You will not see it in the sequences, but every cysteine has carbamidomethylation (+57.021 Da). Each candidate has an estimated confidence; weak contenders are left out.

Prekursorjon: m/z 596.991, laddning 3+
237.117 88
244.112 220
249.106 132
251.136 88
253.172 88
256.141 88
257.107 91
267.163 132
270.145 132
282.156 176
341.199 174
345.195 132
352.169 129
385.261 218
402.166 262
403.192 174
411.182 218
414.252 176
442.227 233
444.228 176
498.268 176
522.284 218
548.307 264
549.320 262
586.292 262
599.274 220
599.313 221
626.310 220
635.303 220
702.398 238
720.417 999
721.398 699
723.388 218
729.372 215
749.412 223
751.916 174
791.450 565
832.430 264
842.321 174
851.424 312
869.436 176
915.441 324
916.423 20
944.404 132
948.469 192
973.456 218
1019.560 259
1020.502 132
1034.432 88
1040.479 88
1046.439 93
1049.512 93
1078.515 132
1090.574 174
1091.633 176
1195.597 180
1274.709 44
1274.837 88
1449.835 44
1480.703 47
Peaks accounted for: 385.261 y3, 720.417 y6, 791.450 y7, 1019.560 y9, 1274.709 y12, 751.916 y14++, 402.166 b4, 586.292 b6, 702.398 y6-H2O, 270.145 int. APT
Proposed peptide: SAQDIALADLAPTHPIR
ID confidence: confident
Monoisotopic mass: 1787.9530 Da
Intensity explained: 26%
Bonds covered: 8 of 16
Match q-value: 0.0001
Residues whose order the peaks leave open: S1-Q3, L7-A8, D9-L10, P12-H14, P15-R17

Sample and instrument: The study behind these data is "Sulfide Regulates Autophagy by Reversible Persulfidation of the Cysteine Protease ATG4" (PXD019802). The sample is from Arabidopsis thaliana. The sample: genotype: wild type; material: leaf; treatment: abscisic acid; time: 3 h; medium: soil; extract: persulfidated proteins (tag-switch, streptavidin enrichment). Protease for the digest: trypsin. The spectra were recorded on TripleTOF 5600.